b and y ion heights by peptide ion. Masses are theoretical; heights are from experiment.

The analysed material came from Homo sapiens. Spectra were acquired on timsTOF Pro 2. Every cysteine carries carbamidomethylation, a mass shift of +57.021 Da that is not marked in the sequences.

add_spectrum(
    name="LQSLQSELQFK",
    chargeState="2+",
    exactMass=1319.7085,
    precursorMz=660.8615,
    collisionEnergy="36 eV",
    mz=np.array([535.324, 751.398, 786.399, 879.457, 899.483, 992.541, 1079.573]),
    rel_int=np.array([92, 65, 87, 45, 26, 28, 100]),
    label=["y4", "y6", "b7", "y7", "b8", "y8", "y9"]
)

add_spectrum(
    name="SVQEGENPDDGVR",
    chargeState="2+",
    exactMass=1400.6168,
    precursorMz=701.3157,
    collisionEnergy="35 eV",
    mz=np.array([315.166, 331.209, 444.209, 446.236, 561.263, 630.273, 658.315, 772.358, 901.401, 958.422, 1087.465, 1215.524]),
    rel_int=np.array([93, 50, 30, 49, 41, 42, 45, 48, 38, 100, 32, 44]),
    label=["b3", "y3", "b4", "y4", "y5", "b6", "y6", "y7", "y8", "y9", "y10", "y11"]
)

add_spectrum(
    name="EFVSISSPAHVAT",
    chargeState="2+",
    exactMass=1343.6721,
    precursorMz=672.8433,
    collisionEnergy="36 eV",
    mz=np.array([277.118, 427.230, 463.219, 595.320, 682.352, 769.384, 882.468, 918.457, 969.500, 1068.568]),
    rel_int=np.array([69, 64, 100, 24, 17, 69, 83, 43, 44, 36]),
    label=["b2", "y4", "b4", "y6", "y7", "y8", "y9", "b9", "y10", "y11"]
)

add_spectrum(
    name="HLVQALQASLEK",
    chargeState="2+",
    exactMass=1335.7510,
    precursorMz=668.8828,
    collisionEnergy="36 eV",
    mz=np.array([251.150, 350.219, 476.271, 547.309, 549.314, 662.398, 675.367, 788.451, 790.457, 859.488, 861.494, 948.526, 987.547, 1086.615, 1199.699]),
    rel_int=np.array([100, 24, 35, 17, 22, 9, 13, 33, 27, 16, 24, 46, 21, 24, 24]),
    label=["b2", "b3", "y4", "y5", "b5", "b6", "y6", "y7", "b7", "y8", "b8", "b9", "y9", "y10", "y11"]
)